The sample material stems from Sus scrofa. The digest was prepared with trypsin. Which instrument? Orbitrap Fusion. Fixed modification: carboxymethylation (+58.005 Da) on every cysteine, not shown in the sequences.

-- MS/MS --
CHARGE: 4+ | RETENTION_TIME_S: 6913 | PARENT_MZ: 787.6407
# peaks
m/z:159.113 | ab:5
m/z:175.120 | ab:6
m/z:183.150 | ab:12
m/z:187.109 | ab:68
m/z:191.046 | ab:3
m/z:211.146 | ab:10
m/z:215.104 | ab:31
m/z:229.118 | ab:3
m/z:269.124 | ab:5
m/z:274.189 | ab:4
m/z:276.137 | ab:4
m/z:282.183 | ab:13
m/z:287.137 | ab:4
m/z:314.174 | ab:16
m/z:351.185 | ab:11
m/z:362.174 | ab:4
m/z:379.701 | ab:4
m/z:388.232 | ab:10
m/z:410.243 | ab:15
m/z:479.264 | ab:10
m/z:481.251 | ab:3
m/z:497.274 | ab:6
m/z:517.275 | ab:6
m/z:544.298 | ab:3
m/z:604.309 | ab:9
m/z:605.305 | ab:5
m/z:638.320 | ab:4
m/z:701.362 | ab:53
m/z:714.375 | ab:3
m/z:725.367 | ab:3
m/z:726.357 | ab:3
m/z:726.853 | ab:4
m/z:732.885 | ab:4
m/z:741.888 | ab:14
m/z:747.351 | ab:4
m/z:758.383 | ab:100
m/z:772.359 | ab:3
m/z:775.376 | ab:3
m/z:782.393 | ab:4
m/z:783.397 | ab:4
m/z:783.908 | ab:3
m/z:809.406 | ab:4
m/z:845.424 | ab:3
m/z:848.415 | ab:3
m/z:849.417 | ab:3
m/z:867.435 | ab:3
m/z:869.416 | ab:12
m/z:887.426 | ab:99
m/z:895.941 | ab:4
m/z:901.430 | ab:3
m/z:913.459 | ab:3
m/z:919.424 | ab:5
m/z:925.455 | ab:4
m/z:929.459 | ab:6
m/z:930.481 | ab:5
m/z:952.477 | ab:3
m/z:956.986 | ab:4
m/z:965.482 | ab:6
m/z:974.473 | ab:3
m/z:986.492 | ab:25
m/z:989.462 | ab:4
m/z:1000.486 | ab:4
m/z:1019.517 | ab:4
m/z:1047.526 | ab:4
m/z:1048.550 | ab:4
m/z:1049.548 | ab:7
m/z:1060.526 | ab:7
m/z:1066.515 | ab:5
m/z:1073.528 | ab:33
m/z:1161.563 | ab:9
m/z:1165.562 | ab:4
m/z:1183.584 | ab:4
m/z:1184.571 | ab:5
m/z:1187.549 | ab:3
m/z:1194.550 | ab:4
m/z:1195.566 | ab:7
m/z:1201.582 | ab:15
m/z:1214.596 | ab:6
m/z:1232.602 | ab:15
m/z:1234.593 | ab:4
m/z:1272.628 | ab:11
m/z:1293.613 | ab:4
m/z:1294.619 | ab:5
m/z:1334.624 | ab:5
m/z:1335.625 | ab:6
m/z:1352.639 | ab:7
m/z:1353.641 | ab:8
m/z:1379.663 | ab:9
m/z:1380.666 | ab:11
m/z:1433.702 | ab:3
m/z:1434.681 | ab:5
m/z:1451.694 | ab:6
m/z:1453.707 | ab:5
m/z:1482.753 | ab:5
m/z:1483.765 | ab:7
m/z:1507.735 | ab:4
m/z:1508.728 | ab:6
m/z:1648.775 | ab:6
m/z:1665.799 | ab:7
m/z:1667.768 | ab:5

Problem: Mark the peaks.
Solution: [(175.120, "y1"), (274.189, "y2"), (388.232, "y3"), (517.275, "y4"), (604.309, "y5"), (701.362, "y6"), (351.185, "y6++"), (758.383, "y7"), (887.426, "y8"), (986.492, "y9"), (1073.528, "y10"), (1201.582, "y11"), (1272.628, "y12"), (1482.753, "y14"), (741.888, "y14++"), (215.104, "b2"), (314.174, "b3"), (1060.526, "b9"), (1161.563, "b10"), (1232.602, "b11"), (1379.663, "b12"), (1507.735, "b13"), (1665.799, "b15"), (1380.666, "b26++"), (869.416, "y8-H2O"), (1183.584, "y11-H2O"), (1184.571, "y11-NH3"), (732.885, "y14-H2O++"), (1214.596, "b11-H2O"), (1648.775, "b15-NH3"), (929.459, "b17-H2O++"), (965.482, "b18-NH3++"), (187.109, "a2"), (183.150, "internal PL-CO"), (211.146, "internal PL"), (229.118, "internal VE"), (269.124, "internal QGT-H2O"), (276.137, "internal FQ"), (282.183, "internal PLA"), (287.137, "internal QGT"), (362.174, "internal VFD"), (410.243, "internal PLAQ"), (497.274, "internal PLAQS"), (1483.765, "y14 M+1"), (1508.728, "b13 M+1")]

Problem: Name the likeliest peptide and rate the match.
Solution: DVVFDYLHATAFQGTPLAQSVEGPSENVR, very high